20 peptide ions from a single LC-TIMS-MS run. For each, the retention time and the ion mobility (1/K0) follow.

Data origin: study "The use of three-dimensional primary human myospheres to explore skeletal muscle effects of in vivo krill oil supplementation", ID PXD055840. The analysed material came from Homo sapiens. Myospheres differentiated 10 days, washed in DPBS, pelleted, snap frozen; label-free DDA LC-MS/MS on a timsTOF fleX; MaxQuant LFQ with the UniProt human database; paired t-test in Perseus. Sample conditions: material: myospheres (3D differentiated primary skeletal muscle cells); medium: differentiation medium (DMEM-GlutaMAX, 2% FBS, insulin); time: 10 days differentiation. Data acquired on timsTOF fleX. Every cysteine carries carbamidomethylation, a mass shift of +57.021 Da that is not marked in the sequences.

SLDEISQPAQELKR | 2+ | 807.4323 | 20.4 min | 1.029
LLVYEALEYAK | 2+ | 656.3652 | 34.5 min | 0.935
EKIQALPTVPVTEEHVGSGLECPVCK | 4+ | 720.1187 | 36.4 min | 0.899
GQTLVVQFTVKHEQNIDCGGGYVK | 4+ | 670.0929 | 25.1 min | 0.866
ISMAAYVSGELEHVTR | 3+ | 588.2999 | 33.9 min | 0.861
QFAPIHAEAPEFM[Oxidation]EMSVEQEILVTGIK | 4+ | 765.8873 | 39.9 min | 0.998
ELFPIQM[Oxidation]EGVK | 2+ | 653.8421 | 28.1 min | 0.922
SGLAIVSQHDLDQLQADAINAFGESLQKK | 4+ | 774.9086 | 41.1 min | 0.982
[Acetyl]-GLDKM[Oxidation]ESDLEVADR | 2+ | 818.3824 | 28.4 min | 1.011
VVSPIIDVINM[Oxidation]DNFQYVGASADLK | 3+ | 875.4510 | 40.3 min | 0.958
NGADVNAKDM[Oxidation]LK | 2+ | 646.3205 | 24.0 min | 0.898
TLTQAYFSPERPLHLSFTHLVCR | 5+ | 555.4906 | 31.6 min | 0.876
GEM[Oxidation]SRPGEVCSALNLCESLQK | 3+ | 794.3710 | 25.6 min | 0.900
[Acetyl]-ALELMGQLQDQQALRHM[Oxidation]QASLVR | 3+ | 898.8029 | 35.5 min | 0.938
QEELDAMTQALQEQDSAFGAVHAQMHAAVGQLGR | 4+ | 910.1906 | 35.7 min | 1.052
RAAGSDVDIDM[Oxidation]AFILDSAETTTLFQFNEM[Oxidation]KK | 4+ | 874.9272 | 38.5 min | 1.035
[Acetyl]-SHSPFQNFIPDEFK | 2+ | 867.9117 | 22.3 min | 1.060
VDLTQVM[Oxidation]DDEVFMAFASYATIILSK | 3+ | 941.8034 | 42.2 min | 1.136
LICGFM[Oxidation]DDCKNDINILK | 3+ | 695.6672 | 29.0 min | 0.866
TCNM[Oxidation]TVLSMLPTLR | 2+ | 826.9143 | 36.7 min | 1.036